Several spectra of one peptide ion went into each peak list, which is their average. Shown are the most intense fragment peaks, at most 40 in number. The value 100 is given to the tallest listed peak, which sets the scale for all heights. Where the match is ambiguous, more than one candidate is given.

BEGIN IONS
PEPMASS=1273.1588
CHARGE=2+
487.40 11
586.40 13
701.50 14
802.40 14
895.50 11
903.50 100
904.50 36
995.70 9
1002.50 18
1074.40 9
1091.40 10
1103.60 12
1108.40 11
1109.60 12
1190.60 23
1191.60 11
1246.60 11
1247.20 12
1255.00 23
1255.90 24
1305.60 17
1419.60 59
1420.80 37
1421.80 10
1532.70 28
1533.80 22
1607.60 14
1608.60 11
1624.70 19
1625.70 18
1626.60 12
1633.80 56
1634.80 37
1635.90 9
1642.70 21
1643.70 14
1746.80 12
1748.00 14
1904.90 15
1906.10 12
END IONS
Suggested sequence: AVNLNEGTLTLNDSTVTTDVIAQR
P(correct): 0.99
Matched intensity: 76% | Protein: Antigen 43 (flu, P39180) | Taxon: Escherichia coli
Peak assignments: [(487.40, "y_4"), (586.40, "y_5"), (701.50, "y_13-H2O²⁺ or y_6"), (802.40, "y_7"), (895.50, "b_9-NH3"), (903.50, "y_8"), (904.50, "y_8+i"), (1002.50, "y_9"), (1074.40, "y_20²⁺"), (1103.60, "y_10"), (1108.40, "b_11-H2O"), (1109.60, "b_11-NH3"), (1190.60, "y_11"), (1191.60, "y_11+i"), (1305.60, "y_12"), (1419.60, "y_13"), (1532.70, "y_14"), (1533.80, "y_14+i"), (1624.70, "b_16-H2O"), (1633.80, "y_15"), (1634.80, "y_15+i"), (1642.70, "b_16"), (1643.70, "b_16+i"), (1746.80, "y_16"), (1748.00, "y_16+i"), (1904.90, "y_18"), (1906.10, "y_18+i")]

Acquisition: Sample: Escherichia coli. How were the ions fragmented? By CID. Fragments were measured at unit resolution, so match them within 0.5 m/z.